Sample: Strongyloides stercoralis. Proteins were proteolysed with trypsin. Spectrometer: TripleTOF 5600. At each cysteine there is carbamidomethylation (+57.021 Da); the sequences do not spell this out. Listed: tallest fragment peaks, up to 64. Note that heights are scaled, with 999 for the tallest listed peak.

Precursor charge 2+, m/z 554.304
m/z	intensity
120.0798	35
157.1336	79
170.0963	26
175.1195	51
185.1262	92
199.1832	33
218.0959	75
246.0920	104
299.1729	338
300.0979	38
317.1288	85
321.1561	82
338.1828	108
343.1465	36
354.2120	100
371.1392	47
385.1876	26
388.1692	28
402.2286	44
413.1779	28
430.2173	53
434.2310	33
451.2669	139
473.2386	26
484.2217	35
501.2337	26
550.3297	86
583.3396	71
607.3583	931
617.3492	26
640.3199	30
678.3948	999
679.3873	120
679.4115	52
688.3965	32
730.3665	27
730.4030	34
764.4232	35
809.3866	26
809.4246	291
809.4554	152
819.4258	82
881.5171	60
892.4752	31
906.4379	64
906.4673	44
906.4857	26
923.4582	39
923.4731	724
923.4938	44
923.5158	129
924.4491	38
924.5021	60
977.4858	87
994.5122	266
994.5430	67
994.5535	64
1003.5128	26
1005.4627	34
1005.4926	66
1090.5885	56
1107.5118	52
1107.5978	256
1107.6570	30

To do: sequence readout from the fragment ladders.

Since the precursor at m/z 554.304 has charge 2+, its neutral mass is 1106.593 Da.

y ladder (C-terminus first), start = water + proton (19.018):
y1 175.1195: +156.1017 = R
y2 338.1828: +163.0633 = Y
y3 451.2669: +113.0841 = L/I
y4 550.3297: +99.0628 = V
y5 607.3583: +57.0286 = G
y6 678.3948: +71.0365 = A
y7 809.4246: +131.0298 = M
y8 923.4731: +114.0485 = N
y9 994.5122: +71.0391 = A
From the final y ion to the full peptide (MH+): 113.09 = L/I

From the N-terminus, the b series, with one proton (1.007) as its origin:
b2 185.1262: +184.1189 = possibly A + L/I
b3 299.1729: +114.0467 = N
b4 430.2173: +131.0444 = M

LANMAGVLYR is the matched peptide, and its calculated mass is 1106.591 Da. The steps do not tell L from I, so the letters chosen there are not shown by the ladders.

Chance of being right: 99%
Peak labels: a2 157.1336, y1 175.1195, b2 185.1262, int(NM-CO) 218.0959, int(NM) 246.0920, b3 299.1729, int(ANM) 317.1288, y2-NH3 321.1561, y2 338.1828, b4-NH3 413.1779, b4 430.2173, y3 451.2669, b5-NH3 484.2217, y4 550.3297, y5 607.3583, b7-NH3 640.3199, y6 678.3948, y7 809.4246, y8-NH3 906.4379, y8 923.4731, y9-NH3 977.4858, y9 994.5122, precursor 1107.5978